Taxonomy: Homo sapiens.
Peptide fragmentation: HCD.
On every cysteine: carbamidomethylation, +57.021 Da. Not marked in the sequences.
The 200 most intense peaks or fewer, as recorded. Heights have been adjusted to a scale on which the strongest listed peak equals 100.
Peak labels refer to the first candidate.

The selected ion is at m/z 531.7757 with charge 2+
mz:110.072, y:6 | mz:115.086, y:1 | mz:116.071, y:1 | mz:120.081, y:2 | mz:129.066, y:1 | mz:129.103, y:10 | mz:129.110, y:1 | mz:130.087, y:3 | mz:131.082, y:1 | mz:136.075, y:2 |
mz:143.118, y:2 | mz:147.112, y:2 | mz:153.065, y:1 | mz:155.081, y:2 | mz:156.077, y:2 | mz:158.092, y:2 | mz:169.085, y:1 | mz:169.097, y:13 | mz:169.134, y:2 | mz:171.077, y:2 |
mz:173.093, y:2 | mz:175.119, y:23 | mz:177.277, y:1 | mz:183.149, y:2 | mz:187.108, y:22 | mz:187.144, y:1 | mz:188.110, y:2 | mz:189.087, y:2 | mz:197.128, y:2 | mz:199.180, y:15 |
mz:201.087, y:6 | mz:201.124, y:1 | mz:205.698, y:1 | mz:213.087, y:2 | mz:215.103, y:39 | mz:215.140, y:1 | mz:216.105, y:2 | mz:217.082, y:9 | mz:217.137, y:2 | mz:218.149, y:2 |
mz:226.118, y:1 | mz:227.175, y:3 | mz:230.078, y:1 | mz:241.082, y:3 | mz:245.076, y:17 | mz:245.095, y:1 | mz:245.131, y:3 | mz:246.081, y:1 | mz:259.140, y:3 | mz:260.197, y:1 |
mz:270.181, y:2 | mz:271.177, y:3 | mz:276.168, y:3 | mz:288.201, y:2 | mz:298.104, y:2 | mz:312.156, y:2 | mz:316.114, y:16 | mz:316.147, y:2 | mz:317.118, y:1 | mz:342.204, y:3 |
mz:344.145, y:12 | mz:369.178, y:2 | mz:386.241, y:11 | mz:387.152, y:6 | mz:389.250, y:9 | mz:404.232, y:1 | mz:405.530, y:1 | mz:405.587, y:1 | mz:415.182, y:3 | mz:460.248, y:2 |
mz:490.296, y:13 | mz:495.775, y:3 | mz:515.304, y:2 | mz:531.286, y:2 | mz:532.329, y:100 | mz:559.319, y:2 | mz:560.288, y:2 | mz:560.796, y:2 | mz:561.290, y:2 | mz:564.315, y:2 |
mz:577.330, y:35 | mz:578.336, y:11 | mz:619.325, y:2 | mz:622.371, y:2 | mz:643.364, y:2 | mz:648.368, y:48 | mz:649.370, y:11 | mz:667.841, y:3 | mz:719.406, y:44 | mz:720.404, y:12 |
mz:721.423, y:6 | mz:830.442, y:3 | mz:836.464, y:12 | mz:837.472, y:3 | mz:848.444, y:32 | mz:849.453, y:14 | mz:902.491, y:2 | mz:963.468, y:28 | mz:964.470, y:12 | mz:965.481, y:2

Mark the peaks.
- 175.119: y1
- 276.168: y2
- 389.250: y3
- 490.296: y4
- 577.330: y5
- 648.368: y6
- 719.406: y7
- 848.444: y8
- 963.468: y9
- 215.103: b2
- 344.145: b3
- 415.182: b4
- 158.092: y1-NH3
- 259.140: y2-NH3
- 559.319: y5-H2O
- 830.442: y8-H2O
- 187.108: a2
- 316.147: a3
- 171.077: int ST-H2O
- 173.093: int EA-CO
- 187.144: int TL-CO
- 189.087: int ST
- 197.128: int TL-H2O
- 201.087: int EA
- 215.140: int TL
- 217.082: int DE-CO
- 245.076: int DE
- 298.104: int DEA-H2O
- 316.114: int DEA
- 387.152: int DEAA
- 188.110: a2 isotope
- 216.105: b2 isotope
- 246.081: int DE isotope
- 317.118: int DEA isotope
- 578.336: y5 isotope
- 649.370: y6 isotope
- 720.404: y7 isotope
- 849.453: y8 isotope
- 964.470: y9 isotope
- 965.481: y9 2nd isotope

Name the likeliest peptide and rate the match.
{"VDEAASTLTR": "99%"}

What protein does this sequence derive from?
F-box only protein 4 (FBXO4, Q9UKT5), residues 52 to 61.

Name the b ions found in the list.
b2, b3 and b4.

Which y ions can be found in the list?
y1, y2, y3, y4, y5, y6, y7, y8 and y9.

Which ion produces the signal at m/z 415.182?
For m/z 415.182, the assignment is b4: the first 4 residues (VDEA), charge 1+.